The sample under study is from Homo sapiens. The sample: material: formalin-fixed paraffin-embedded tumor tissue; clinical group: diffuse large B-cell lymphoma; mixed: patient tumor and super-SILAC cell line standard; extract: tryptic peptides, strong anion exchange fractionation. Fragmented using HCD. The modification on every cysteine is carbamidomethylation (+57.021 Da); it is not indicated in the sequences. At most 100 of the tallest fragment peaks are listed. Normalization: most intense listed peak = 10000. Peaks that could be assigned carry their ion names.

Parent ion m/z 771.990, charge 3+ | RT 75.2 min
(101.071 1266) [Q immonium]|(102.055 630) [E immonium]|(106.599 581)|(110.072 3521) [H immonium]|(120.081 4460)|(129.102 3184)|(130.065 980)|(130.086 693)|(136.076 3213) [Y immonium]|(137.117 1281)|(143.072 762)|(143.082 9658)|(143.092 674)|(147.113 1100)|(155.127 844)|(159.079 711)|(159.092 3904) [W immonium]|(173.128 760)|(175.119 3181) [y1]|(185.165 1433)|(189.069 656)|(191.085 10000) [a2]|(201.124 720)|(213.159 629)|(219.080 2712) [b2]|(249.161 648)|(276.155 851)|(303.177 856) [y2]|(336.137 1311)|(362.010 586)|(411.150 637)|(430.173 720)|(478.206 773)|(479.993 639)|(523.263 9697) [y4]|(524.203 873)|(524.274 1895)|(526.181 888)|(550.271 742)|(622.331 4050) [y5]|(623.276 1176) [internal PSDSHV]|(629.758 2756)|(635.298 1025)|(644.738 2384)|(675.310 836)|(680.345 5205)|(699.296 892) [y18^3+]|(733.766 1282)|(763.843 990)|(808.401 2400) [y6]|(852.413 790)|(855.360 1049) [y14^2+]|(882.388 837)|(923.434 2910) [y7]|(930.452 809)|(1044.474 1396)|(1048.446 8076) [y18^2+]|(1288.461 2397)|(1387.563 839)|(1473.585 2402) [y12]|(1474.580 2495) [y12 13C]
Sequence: SMPSDSHVSSCSEDWVGYQR, fairly confident, 90%
PTMs: only the fixed ones; Molecular formula: C95H140N28O36S2; Calculated monoisotopic mass: 2312.9426 Da; Intensity explained: 51%; Bonds covered: 9 of 19; From protein: Early activation antigen CD69 (CD69, Q07108); Location: 75-94; Measured neutral mass: 2312.948 Da